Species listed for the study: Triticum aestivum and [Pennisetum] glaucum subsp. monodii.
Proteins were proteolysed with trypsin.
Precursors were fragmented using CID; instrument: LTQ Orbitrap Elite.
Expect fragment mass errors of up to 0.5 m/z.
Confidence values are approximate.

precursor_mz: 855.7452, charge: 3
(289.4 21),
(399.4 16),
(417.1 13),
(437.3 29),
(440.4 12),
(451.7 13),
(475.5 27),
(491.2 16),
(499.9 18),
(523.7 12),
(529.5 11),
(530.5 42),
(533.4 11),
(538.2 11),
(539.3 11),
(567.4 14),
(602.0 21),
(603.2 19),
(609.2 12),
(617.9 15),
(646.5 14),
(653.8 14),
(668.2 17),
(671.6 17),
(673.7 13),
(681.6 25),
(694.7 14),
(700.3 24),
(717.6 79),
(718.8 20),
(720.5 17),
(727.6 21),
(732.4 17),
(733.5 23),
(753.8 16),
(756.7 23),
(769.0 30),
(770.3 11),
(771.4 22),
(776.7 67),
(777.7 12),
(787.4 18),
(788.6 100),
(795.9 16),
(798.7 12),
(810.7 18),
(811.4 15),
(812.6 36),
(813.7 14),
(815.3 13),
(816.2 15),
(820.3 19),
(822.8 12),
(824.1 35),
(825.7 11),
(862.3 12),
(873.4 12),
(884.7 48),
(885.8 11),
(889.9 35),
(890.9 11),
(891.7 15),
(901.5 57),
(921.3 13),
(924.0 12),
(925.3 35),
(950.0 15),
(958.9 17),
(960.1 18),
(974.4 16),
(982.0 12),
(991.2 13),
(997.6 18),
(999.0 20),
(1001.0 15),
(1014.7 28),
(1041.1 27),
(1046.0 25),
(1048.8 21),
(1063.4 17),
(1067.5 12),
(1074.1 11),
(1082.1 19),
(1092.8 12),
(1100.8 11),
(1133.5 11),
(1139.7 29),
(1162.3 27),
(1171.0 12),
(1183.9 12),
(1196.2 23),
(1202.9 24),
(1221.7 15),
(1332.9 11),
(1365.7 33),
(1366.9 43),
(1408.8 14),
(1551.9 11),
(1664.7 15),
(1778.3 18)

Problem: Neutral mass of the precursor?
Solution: By the relation M = (m/z − 1.00728) × 3, M is 2564.214 Da.

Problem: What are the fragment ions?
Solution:
289.4: y2
475.5: y3
602.0: b12++
717.6: y5
771.4: y6-NH3
776.7: b14++
788.6: y6
812.6: b8-H2O
813.7: b8-H2O 13C
824.1: b15-H2O++ or y13-H2O++
889.9: b16++
901.5: y7 or b9
925.3: b17++
982.0: b18++
1014.7: y8
1048.8: y18++
1196.2: b21++
1365.7: b13
1551.9: b14
1664.7: b15 or y13

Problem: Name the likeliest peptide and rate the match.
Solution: LIGWGTSDAGEDYWLLANQWNR
Probability: 99%

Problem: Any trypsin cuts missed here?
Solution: No site was missed.

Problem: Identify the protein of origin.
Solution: Peptidase C1A papain C-terminal domain-containing protein (LOC123090993, A0A3B6ILY8, Triticum aestivum), residues 299 to 320; it is shared, with other genes numbering 9.